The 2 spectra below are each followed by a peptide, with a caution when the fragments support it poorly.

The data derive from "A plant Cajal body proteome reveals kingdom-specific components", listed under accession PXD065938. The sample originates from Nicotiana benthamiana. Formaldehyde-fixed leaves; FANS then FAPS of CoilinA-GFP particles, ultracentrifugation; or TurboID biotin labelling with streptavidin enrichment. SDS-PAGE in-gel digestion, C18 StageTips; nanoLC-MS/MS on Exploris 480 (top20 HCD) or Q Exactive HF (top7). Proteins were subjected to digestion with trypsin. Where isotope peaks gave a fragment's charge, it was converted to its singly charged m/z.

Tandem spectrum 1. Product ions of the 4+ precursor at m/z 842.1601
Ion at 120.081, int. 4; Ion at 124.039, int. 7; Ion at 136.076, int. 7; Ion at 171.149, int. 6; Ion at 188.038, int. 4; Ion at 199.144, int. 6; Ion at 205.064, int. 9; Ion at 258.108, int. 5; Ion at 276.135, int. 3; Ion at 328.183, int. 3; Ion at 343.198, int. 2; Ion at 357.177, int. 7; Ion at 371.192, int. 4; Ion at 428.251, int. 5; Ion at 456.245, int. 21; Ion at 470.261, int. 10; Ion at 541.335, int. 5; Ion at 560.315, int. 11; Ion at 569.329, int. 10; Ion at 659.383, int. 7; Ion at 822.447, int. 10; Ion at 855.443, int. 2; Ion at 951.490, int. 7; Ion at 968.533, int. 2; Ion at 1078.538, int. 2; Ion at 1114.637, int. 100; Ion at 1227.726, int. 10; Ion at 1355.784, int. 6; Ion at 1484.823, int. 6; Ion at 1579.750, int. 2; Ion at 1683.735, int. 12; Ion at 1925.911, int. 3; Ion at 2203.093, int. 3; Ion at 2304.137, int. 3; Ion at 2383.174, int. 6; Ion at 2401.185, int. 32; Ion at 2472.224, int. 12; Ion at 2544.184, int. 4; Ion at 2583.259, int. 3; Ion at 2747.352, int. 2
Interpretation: GM[Oxidation]VDSLFQAPTGTGTHHAVLQSYEYVSQGLR
Probability correct: 0.90
Modified residues: oxidation on M2 | Measured neutral mass: 3364.611 Da
Interpreted peaks: 120.081 Imm-F | 136.076 Imm-Y | 205.064 b2 | 276.135 a3 | 357.177 PTGT internal | 428.251 VLQS internal | 560.315 y5 | 659.383 y6 | 822.447 y7 | 951.490 y8 | 2203.093 y20 | 2304.137 y21 | 2383.174 y22-H2O | 2401.185 y22 | 2472.224 y23 | 2544.184 b24 | 2583.259 y24-NH3 | 2747.352 y25

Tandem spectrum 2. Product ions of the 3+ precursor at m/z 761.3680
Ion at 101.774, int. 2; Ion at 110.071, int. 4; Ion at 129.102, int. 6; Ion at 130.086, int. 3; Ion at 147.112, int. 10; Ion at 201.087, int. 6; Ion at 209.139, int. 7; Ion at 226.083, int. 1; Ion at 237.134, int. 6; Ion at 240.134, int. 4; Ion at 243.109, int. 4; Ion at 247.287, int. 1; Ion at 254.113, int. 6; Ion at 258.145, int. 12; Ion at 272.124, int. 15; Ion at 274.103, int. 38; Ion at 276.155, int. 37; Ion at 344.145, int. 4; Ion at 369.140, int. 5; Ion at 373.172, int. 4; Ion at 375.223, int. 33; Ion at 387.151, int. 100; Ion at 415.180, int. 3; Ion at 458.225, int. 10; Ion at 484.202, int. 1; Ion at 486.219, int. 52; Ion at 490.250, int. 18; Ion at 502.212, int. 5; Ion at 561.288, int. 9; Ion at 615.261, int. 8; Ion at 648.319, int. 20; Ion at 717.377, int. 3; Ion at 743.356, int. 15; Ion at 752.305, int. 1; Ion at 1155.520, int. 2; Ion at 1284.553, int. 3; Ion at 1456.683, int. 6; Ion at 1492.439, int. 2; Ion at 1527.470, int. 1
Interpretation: unassigned
Measured neutral mass: 2281.082 Da